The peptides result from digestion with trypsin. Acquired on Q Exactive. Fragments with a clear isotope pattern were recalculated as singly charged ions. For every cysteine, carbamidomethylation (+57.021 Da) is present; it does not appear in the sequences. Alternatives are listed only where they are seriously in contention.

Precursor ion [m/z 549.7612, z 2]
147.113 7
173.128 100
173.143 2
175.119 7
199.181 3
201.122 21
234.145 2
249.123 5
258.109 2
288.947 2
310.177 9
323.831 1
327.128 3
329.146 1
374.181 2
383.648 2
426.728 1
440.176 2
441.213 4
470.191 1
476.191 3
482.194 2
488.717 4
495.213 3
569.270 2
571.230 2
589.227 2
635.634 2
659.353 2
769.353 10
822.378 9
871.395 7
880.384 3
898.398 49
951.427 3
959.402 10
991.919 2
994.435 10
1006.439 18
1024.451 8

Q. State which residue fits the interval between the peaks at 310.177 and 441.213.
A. The observed gap, 131.036, agrees with the residue mass of methionine (M), 131.040.

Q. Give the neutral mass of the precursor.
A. Neutral mass = 2 × (m/z − 1.00728) = 1097.508 Da.

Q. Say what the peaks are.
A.
| m/z | ion |
|---|---|
| 147.113 | y1 |
| 310.177 | y2 |
| 441.213 | y3 |
| 569.270 | y4 |
| 769.353 | y6 |
| 898.398 | y7 |
| 201.122 | b2 |
| 880.384 | y7-H2O |
| 173.128 | a2 |
| 258.109 | int. EQ |
| 329.146 | int. AEQ |

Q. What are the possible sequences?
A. TVEAEQMYK
Est. probability: 0.99

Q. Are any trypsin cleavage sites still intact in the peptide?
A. No missed sites.

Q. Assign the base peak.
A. The ion observed at m/z 173.128 is a2. It represents the first 2 residues (TV), charge 1+, minus CO.